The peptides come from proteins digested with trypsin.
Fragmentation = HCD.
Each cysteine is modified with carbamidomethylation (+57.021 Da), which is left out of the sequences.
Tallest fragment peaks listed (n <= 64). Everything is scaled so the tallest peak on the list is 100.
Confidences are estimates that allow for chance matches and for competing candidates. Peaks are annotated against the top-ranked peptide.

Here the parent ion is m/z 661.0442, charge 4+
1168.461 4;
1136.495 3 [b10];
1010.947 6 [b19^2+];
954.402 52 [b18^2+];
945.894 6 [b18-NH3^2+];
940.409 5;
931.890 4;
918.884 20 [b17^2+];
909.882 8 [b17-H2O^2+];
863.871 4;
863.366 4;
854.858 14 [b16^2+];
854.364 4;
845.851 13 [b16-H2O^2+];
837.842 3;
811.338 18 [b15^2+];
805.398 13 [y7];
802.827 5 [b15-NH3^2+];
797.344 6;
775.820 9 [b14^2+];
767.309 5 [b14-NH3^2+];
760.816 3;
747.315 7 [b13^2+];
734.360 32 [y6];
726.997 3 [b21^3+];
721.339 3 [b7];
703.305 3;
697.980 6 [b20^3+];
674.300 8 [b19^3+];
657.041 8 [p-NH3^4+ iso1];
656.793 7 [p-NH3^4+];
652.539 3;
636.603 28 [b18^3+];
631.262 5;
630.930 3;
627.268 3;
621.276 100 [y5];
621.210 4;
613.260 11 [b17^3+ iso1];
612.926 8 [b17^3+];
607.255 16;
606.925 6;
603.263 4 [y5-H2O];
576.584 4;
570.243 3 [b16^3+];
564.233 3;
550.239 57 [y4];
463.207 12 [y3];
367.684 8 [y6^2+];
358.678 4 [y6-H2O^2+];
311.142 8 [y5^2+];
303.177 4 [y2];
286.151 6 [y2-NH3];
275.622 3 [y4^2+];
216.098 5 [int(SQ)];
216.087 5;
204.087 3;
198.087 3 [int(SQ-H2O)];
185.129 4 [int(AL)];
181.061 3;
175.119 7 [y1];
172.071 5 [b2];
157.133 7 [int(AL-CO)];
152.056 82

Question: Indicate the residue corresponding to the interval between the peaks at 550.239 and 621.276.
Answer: A difference of 71.037 is observed; it matches alanine (A), residue mass 71.037.

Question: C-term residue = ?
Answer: Residue: arginine (R).

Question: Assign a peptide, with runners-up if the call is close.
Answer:
  GNNGQIHYDHQNDGASQALASCQR | 0.99